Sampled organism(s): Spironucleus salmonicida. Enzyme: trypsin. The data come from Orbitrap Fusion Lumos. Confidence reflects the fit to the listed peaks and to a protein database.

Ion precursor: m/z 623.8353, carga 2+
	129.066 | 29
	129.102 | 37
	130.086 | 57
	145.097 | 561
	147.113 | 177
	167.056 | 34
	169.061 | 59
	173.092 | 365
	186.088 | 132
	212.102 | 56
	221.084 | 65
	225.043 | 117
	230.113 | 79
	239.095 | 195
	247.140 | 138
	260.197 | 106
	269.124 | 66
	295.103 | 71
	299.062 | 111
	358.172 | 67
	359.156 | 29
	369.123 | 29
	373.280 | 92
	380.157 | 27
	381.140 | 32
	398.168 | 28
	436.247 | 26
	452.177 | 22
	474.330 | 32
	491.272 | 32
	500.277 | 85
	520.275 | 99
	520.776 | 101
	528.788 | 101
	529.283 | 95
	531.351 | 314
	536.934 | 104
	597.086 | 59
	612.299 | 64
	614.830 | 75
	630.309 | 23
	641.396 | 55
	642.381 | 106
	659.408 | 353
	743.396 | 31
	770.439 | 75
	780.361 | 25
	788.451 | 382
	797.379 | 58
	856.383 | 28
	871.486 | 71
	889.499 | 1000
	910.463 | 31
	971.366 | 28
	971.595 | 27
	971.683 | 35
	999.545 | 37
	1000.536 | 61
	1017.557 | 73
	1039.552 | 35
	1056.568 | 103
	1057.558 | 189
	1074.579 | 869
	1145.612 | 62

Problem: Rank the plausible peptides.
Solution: TAGQTEQGTLIK 0.99

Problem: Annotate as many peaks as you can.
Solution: 147.113 -> y1, 260.197 -> y2, 373.280 -> y3, 474.330 -> y4, 531.351 -> y5, 659.408 -> y6, 788.451 -> y7, 889.499 -> y8, 1017.557 -> y9, 1074.579 -> y10, 1145.612 -> y11, 173.092 -> b2, 230.113 -> b3, 358.172 -> b4, 129.102 -> y1-H2O, 130.086 -> y1-NH3, 641.396 -> y6-H2O, 642.381 -> y6-NH3, 770.439 -> y7-H2O, 871.486 -> y8-H2O, 436.247 -> y8-H2O++, 999.545 -> y9-H2O, 1000.536 -> y9-NH3, 500.277 -> y9-H2O++, 1056.568 -> y10-H2O, 1057.558 -> y10-NH3, 528.788 -> y10-H2O++, 529.283 -> y10-NH3++, 212.102 -> b3-H2O, 856.383 -> b9-H2O, 145.097 -> a2, 614.830 -> p-H2O++, 129.066 -> int(AG), 186.088 -> int(GQ), 359.156 -> int(QTE)

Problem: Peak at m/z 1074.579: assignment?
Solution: m/z 1074.579 represents y10, namely the last 10 residues (GQTEQGTLIK), charge 1+.

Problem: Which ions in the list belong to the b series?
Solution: b2, b3 and b4.

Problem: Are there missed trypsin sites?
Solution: No.

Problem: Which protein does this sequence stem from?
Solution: Cation-transporting ATPase (SS50377_17669, V6LEI0), residues 449 to 460.